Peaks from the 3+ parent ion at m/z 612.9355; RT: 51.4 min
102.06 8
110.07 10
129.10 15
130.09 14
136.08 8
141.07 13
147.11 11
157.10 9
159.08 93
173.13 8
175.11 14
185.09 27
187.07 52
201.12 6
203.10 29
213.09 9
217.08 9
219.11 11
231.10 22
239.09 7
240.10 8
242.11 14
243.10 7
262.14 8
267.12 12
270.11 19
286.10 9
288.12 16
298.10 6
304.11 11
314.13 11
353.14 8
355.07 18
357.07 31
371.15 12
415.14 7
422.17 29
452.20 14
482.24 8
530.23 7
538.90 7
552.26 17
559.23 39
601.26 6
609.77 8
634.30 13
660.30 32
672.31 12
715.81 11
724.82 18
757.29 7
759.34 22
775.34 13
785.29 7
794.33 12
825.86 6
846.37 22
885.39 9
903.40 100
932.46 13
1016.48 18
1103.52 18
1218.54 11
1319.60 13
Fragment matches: 102.06 (Imm-E), 110.07 (Imm-H), 129.10 (y1-H2O), 130.09 (y1-NH3), 147.11 (y1), 159.08 (a2), 173.13 (int SL-CO), 175.11 (int TT-CO), 185.09 (int TT-H2O), 187.07 (b2), 201.12 (int SL), 203.10 (int TT), 213.09 (int TE-H2O), 217.08 (int TD), 231.10 (int TE), 262.14 (y2), 270.11 (b3-H2O), 286.10 (int TDS-H2O), 288.12 (b3), 298.10 (int HC[+57.0215]), 304.11 (int TDS), 371.15 (b4-H2O), 422.17 (y3), 452.20 (y8²⁺), 552.26 (y10²⁺), 559.23 (y4), 601.26 (y11-NH3²⁺), 609.77 (y11²⁺), 660.30 (y12²⁺), 672.31 (y5), 715.81 (y13-H2O²⁺), 724.82 (y13²⁺), 759.34 (y6), 775.34 (y14²⁺), 825.86 (y15²⁺), 846.37 (y7), 885.39 (y8-H2O), 903.40 (y8), 1016.48 (y9), 1103.52 (y10), 1218.54 (y11)
Top candidate: DATTETDSLGSSLHC[+57.0215]DK
Chance of being right: 99%
Close rivals: none
Chemical formula: C72H117N21O33S
Monoisotopic mass: 1835.7843 Da
Precursor error: +0.2 ppm
Explained intensity: 76%
Backbone bonds with an ion: 15 of 16
Species: Homo sapiens
Neutral mass: 1835.785 Da

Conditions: The sample was sourced from Homo sapiens. Sample details: material: ejaculated spermatozoa. Proteolysis was carried out with trypsin. MS2 fragmentation method: HCD.